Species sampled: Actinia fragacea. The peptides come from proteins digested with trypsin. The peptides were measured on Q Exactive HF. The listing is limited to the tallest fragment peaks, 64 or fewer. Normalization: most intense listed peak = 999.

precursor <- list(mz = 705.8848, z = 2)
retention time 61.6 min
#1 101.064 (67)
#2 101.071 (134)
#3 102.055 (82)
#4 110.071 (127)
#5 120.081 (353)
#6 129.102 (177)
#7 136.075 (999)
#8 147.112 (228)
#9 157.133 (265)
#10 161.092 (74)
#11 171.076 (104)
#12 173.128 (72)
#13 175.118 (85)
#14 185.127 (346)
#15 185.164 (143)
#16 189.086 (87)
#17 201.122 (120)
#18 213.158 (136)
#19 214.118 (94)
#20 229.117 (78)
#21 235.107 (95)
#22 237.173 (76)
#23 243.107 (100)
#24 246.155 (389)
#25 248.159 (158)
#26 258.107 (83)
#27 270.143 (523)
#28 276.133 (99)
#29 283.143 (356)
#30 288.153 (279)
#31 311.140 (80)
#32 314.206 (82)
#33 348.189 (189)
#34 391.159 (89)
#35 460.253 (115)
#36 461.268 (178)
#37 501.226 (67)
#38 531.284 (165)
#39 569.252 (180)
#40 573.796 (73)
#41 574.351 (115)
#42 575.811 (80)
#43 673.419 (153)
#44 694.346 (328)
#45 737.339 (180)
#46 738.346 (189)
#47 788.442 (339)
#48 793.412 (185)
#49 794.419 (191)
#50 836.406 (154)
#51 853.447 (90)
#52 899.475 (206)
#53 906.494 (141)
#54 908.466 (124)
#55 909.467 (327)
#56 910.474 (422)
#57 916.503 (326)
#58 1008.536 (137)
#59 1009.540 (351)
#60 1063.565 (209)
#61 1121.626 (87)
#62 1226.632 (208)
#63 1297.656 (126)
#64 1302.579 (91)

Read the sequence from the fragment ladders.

Precursor: m/z 705.8848; charge: 2+; neutral mass: 1409.755 Da.

y ladder from the C-terminus, baseline water + proton = 19.018:
y1 147.112: +128.094 = K
y2 248.159: +101.047 = T
y4 461.268: +213.109 = a gap that fits G + R, or N + V (order open)
y5 574.351: +113.083 = L/I
y6 673.419: +99.068 = V
y7 788.442: +115.023 = D
y8 916.503: +128.061 = Q
y9 1063.565: +147.062 = F
y10 1226.632: +163.067 = Y
y11 1297.656: +71.024 = A
End of the y ladder to MH+: 113.11 = L/I

The b-ion series, read from the N-terminus, with a start of 1.007 (one proton):
b2 185.127: +184.120 = a gap that fits A + L/I (order open)
b3 348.189: +163.062 = Y
b? 738.346: +390.157 = a stretch of undetermined residues

Partial sequence: LAYFQDVL[gap 213.109]TK. I and L are not distinguished.

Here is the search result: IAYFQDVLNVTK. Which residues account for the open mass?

- NV: calculated 213.111, observed 213.109
Its calculated mass is 1409.755 Da, and the precursor gives 1409.755.

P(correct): 99%
Fragment ions:
ion	m/z
y1	147.112
y2	248.159
y4	461.268
y5	574.351
y6	673.419
y7	788.442
y8	916.503
y9	1063.565
y10	1226.632
y11	1297.656
b2	185.127
b3	348.189
b6	738.346
y1-H2O	129.102
y8-NH3	899.475
a2	157.133
int. FQD	391.159
imm(Q)	101.071
imm(F)	120.081
imm(Y)	136.075